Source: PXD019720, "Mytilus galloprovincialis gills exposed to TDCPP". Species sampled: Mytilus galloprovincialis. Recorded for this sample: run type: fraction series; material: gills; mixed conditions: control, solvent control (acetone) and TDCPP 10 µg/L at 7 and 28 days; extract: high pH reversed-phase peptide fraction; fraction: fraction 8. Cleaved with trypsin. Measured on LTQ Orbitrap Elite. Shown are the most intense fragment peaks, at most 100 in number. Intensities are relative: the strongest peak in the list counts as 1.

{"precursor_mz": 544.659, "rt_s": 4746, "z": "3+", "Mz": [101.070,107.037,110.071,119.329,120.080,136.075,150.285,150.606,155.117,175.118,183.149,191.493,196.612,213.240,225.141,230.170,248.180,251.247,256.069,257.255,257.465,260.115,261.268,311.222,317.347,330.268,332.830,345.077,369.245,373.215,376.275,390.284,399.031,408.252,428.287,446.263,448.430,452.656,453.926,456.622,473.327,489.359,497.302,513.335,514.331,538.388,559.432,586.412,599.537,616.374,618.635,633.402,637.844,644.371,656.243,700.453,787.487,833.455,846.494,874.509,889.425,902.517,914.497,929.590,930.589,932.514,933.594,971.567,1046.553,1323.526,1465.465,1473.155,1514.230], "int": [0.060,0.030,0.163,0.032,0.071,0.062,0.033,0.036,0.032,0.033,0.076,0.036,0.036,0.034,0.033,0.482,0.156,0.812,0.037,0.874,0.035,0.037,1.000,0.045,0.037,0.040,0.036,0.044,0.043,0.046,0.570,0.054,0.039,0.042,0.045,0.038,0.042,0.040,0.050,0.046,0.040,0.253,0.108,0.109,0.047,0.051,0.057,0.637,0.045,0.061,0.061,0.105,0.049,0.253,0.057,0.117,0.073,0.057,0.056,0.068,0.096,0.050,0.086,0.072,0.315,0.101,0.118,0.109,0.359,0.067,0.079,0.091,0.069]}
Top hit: [TMT6plex]-RQFPSSNPLK[TMT6plex]
Confidence: very strong
Modifications: a TMT 6/10/11-plex tag on the N-terminus and a TMT 6/10/11-plex tag on K10
Formula: C68[13C]8H124N18[15N]2O19
Calculated mass: 1630.9561 Da
Share of listed intensity explained: 37%
Protein match: PDZ GRASP-type domain-containing protein (MGAL_10B008365, A0A8B6BRR1)
Protein positions: 205-214
Taxon: Mytilus galloprovincialis
Neutral mass: 1630.955 Da
Interpreted peaks: [(101.07, "Imm-Q"), (120.08, "Imm-F"), (230.17, "tag ion"), (376.28, "y1"), (489.36, "y2"), (497.30, "b2-NH3"), (514.33, "b2"), (586.41, "y3"), (633.40, "a3"), (644.37, "b3-NH3"), (700.45, "y4"), (787.49, "y5"), (914.50, "b6-H2O"), (932.51, "b6"), (971.57, "y7"), (1046.55, "b7")]